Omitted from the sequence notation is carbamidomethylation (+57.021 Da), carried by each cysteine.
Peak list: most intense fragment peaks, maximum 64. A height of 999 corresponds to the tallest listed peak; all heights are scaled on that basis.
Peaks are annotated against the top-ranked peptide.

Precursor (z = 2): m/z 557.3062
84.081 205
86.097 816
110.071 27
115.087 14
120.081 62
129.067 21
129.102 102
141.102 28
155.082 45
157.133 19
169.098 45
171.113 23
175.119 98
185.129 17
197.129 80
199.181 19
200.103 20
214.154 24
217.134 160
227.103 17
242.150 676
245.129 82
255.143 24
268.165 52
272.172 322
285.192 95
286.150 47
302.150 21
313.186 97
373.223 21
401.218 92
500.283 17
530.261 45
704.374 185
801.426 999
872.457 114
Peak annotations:
| m/z | ion |
|---|---|
| 175.119 | y1 +R |
| 272.172 | y2 +P |
| 401.218 | y3 +E |
| 500.283 | y4 +V |
| 704.374 | y6 +FG |
| 801.426 | y7 +P |
| 872.457 | y8 +A |
| 129.067 | b2 +AG |
| 242.150 | b3 +L |
| 313.186 | b4 +A |
| 255.143 | y2-17 |
| 214.154 | a3 |
| 285.192 | a4 |
| 141.102 | int AP-28 |
| 157.133 | int LA-28 |
| 169.098 | int AP |
| 171.113 | int GL |
| 185.129 | int LA |
| 217.134 | int PF-28 |
| 227.103 | int EP |
| 245.129 | int PF |
| 302.150 | int PFG |
| 530.261 | int PFGVE |
| 86.097 | immonium L/I |
| 120.081 | immonium F |
Shortlist: {"AGLAPFGVEPR": "99%"}
PTMs: none | Precursor error: +0.0 ppm | Matched intensity: 87% | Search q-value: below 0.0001 | Precursor neutral mass: 1112.598 Da | Residues the ladder does not order: A1-G2, F6-G7

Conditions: The origin of the sample is Microbacterium sp. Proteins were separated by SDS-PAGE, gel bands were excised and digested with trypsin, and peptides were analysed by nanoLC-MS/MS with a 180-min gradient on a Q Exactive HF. Experimental condition: strain: HG3. Digestion of the proteins employed trypsin. The peptides were measured on Q Exactive HF.